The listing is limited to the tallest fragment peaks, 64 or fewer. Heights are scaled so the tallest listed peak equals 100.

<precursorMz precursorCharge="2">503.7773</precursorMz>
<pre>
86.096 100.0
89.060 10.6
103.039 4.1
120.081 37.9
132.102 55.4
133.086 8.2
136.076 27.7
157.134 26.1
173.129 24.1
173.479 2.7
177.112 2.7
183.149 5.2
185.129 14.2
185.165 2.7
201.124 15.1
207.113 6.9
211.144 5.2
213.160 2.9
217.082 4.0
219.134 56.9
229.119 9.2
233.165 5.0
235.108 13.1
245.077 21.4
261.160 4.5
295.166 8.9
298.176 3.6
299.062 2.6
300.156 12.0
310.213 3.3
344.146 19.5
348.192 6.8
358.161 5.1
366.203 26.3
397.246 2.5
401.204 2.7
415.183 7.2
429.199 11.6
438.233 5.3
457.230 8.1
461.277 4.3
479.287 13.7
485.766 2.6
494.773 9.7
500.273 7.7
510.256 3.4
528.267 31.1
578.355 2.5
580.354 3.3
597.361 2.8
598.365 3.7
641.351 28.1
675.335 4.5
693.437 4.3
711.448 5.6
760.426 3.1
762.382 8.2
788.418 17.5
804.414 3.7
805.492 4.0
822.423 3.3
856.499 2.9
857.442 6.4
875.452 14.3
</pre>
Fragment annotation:
mz,ion
86.096,imm L/I
219.134,y2
132.102,y1
120.081,imm F
528.267,b5
641.351,b6
366.203,y3
157.134,a2
245.077,internal DE
344.146,internal DEV
788.418,b7
201.124,y2-H2O
875.452,b8
185.129,b2
479.287,y4
235.108,internal FS
300.156,b3
429.199,b4
494.773,precursor-H2O++
229.119,internal LD
457.230,internal LDEV
500.273,a5
207.113,internal FS-CO
348.192,y3-H2O
857.442,b8-H2O
358.161,internal LDE
233.165,internal IF-CO
261.160,internal IF
461.277,y4-H2O
217.082,internal DE-CO
804.414,y7-H2O
510.256,b5-H2O
822.423,y7
760.426,a7
213.160,internal VI
185.165,internal VI-CO
401.204,a4
578.355,y5
Best candidate: ALDEVIFSL
Est. probability: 99%
Other contenders: none close
Modified residues: none; Theoretical neutral mass: 1005.5383 Da; Precursor error: +1.8 ppm; Matched intensity: 79%; Bond coverage: 7 of 8; Protein: Asparagine synthetase [glutamine-hydrolyzing] (ASNS, P08243); Residues: 323-331; Measured neutral mass: 1005.540 Da

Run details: The sample was prepared from Homo sapiens. Experimental condition: run type: fraction series; strain: SK-N-MC expressing HLA-A*02:01; material: cells; health: Ewing sarcoma; treatment: interferon gamma; dose: 100 IU/mL; time: 24 h; extract: HLA class I peptides (bb7.2 immunoprecipitation); fraction: 2. Prep note: protease digestion skipped. The instrument was Orbitrap Fusion, and the fragmentation method was HCD.